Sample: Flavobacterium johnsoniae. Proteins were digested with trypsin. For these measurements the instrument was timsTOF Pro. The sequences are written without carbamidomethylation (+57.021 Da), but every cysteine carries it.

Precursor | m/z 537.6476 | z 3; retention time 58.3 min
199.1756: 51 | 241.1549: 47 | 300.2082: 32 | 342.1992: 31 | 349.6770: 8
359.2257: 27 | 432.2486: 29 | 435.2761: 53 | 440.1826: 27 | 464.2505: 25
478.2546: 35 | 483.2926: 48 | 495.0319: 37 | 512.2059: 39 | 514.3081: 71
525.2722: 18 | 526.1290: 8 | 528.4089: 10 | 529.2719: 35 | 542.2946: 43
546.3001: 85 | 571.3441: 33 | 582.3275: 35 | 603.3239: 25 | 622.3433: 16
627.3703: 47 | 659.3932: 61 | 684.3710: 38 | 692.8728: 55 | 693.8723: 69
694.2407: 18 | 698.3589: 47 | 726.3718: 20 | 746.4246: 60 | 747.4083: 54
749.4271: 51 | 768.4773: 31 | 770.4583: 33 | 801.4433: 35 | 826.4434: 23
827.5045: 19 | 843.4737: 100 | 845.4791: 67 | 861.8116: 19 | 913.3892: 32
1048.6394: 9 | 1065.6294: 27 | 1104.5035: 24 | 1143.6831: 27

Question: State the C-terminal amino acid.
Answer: R, that is, arginine.

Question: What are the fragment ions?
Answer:
432.25: y4
546.30: y5
659.39: y6
746.42: y7
843.47: y8
571.34: y11 2+
692.87: y13 2+
749.43: y14 2+
342.20: b3
1065.63: b10
529.27: y5-NH3
826.44: y8-NH3
684.37: y13-NH3 2+
582.33: internal PSINLG

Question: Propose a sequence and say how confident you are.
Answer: LIDQGKIPSINLGSR (prob. 0.99)

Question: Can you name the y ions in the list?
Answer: y4, y5, y6, y7, y8, y11, y13 and y14.